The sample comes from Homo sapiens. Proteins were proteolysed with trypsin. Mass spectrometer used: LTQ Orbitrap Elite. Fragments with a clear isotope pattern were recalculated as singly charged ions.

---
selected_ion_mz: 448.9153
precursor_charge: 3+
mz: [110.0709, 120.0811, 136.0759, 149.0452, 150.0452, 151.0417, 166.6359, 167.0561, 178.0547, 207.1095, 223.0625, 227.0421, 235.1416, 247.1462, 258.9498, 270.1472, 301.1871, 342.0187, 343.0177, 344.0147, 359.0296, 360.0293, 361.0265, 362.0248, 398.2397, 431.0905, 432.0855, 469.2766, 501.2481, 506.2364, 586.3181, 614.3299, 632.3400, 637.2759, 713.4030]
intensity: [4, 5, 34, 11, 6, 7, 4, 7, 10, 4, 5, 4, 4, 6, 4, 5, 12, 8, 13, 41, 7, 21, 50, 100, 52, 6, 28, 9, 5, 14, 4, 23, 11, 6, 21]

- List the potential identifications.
  KWEGLVYAPPGK
Certainty: 99%

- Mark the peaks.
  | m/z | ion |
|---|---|
| 136.0759 | Y immonium |
| 235.1416 | y5++ |
| 301.1871 | y3+ |
| 398.2397 | y4+ |
| 469.2766 | y5+ |
| 501.2481 | b4+ |
| 614.3299 | b5+ |
| 632.3400 | y6+ |
| 713.4030 | b6+ |

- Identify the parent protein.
  Thyroid hormone receptor-associated protein 3 (THRAP3, Q9Y2W1), residues 470 to 481.

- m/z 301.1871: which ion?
  m/z 301.1871 represents y3+, namely the last 3 residues (PGK), charge 1+.

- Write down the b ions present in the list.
  b4, b5 and b6.

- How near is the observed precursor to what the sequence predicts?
  The calculated m/z comes out at 448.9152, for an error of +0.2 ppm.